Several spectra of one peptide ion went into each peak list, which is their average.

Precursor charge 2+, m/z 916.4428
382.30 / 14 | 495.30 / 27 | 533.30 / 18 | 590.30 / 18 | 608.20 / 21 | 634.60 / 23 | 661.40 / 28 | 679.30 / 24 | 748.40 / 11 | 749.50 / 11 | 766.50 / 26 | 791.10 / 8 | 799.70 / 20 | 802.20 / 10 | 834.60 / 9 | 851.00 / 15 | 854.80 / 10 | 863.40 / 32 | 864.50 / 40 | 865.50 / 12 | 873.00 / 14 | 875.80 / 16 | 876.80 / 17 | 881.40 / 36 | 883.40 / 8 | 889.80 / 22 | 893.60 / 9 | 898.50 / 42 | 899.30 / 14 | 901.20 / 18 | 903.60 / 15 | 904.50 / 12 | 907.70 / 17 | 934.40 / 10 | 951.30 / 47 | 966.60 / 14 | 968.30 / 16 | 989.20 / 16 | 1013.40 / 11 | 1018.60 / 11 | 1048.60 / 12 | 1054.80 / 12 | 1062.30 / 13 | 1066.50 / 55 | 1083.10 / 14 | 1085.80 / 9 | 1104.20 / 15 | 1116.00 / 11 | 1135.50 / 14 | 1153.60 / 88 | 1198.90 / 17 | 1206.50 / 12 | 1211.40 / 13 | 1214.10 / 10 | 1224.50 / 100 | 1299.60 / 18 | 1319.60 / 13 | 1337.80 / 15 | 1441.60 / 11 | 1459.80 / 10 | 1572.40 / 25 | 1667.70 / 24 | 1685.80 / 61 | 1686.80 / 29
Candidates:
  SFFLIASDSDDTC(+57.02)LLK (prob. 0.99)
PTMs: carbamidomethylation on C13
Molecular formula: C81H126N18O28S
Monoisotopic mass: 1830.8710 Da
Bonds covered: 13 of 15
Protein's organism: Schizosaccharomyces pombe
Interpreted peaks:
382.30	b3
495.30	b4
533.30	y4
590.30	b5-H2O
608.20	b5
634.60	y5
661.40	b6-H2O
679.30	b6
748.40	b7-H2O
766.50	b7
799.70	y14 2+
863.40	b8-H2O
864.50	y7
865.50	y7 isotope
873.00	y15 2+
881.40	b8
907.70	parent-H2O 2+
934.40	y8-NH3
951.30	y8
968.30	b9
1066.50	y9
1135.50	y10-H2O
1153.60	y10
1206.50	y11-H2O
1224.50	y11
1299.60	b12
1319.60	y12-H2O
1337.80	y12
1441.60	b13-H2O
1459.80	b13
1667.70	b15-H2O
1685.80	b15
1686.80	b15 isotope

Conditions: Sample: Schizosaccharomyces pombe. Fragmentation | CID. Fragments were measured at unit resolution, so match them within 0.5 m/z.